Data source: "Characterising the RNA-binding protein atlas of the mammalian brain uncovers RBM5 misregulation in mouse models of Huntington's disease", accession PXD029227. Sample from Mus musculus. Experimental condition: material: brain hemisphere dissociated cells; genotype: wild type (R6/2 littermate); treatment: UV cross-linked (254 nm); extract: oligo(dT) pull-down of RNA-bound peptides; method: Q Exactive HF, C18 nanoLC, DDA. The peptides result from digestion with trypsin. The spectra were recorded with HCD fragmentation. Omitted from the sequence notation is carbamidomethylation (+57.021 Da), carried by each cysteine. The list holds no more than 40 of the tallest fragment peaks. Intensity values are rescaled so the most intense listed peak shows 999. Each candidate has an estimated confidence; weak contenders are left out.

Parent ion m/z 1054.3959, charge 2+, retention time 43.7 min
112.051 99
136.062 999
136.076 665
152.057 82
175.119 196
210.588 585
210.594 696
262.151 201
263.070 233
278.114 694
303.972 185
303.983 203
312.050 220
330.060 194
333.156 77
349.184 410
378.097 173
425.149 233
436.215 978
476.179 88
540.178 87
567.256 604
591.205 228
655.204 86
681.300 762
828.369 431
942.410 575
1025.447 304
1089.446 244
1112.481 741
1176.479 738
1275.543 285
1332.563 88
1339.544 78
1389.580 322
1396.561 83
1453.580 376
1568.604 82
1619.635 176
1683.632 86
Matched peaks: 136.076 -> immonium Y, 175.119 -> y1, 262.151 -> y2, 263.070 -> internal M(ox)D, 278.114 -> b3, 349.184 -> y3, 378.097 -> internal M(ox)DD, 425.149 -> b4, 436.215 -> y4, 476.179 -> b5-64, 540.178 -> b5, 567.256 -> y5, 591.205 -> b6-64, 655.204 -> b6, 681.300 -> y6, 828.369 -> y7, 942.410 -> y8, 1025.447 -> y9-64, 1089.446 -> y9, 1112.481 -> y10-64, 1176.479 -> y10, 1275.543 -> y11-64, 1332.563 -> y12-64, 1339.544 -> y11, 1389.580 -> y13-64, 1396.561 -> y12, 1453.580 -> y13, 1568.604 -> y14, 1619.635 -> y15-64, 1683.632 -> y15
Best match: GGYM(ox)DDGGYSM(ox)NFNMSSSR
Certainty: 99%
Modifications: oxidation on M4 and oxidation on M11
Precursor error: +2.6 ppm
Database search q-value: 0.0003
Order not fixed by the main ion series: G1-Y3